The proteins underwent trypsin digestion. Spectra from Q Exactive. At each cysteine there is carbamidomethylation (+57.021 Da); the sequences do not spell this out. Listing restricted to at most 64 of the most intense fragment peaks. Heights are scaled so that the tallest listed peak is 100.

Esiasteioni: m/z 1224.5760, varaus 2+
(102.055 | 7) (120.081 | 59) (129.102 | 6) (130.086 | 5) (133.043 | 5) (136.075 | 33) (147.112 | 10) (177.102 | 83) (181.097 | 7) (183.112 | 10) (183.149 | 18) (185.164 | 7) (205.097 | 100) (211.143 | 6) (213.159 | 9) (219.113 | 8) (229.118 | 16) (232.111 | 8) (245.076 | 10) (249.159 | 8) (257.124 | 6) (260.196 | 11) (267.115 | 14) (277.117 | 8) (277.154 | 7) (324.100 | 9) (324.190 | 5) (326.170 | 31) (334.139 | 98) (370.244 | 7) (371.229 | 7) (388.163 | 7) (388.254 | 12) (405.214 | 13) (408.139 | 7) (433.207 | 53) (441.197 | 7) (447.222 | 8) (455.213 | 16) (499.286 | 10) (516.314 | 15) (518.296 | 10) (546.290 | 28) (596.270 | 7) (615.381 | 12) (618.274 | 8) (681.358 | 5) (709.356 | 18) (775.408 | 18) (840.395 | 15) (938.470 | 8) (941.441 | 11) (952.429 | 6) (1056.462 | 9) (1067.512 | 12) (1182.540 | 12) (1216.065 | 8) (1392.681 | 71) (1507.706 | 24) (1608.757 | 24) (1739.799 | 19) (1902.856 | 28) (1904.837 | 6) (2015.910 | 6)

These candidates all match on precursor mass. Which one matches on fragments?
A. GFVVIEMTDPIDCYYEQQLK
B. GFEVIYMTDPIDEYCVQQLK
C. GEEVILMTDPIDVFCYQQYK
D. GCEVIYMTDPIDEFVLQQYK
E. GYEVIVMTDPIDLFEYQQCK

Answer: B
The counts of b and y ions that match are 5 for A, 22 for B, 1 for C, 1 for D and 1 for E.

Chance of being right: 0.99
Peak identities: 102.055 E immonium, 120.081 F immonium, 129.102 y1-18, 130.086 y1-17, 133.043 C(cam) immonium, 136.075 Y immonium, 147.112 y1, 177.102 a2, 183.149 internal PI-28, 185.164 internal VI-28, 205.097 b2, 211.143 internal PI, 213.159 internal VI, 229.118 internal EV, 245.076 internal DE, 249.159 internal IY-28, 257.124 internal QQ, 260.196 y2, 277.117 internal FE, 277.154 internal IY, 324.100 internal YC, 326.170 internal DPI, 334.139 b3, 370.244 y3-18, 371.229 y3-17, 388.163 internal CVQ, 388.254 y3, 405.214 a4, 408.139 internal DEY, 433.207 b4, 441.197 internal DPID, 455.213 internal PIDE, 499.286 y4-17, 516.314 y4, 518.296 a5, 546.290 b5, 615.381 y5, 618.274 internal PIDEY, 681.358 a6, 709.356 b6, 775.408 y6, 840.395 b7, 938.470 y7, 941.441 b8, 1056.462 b9, 1067.512 y8, 1182.540 y9, 1216.065 p-17^2, 1392.681 y11, 1507.706 y12, 1608.757 y13, 1739.799 y14, 1902.856 y15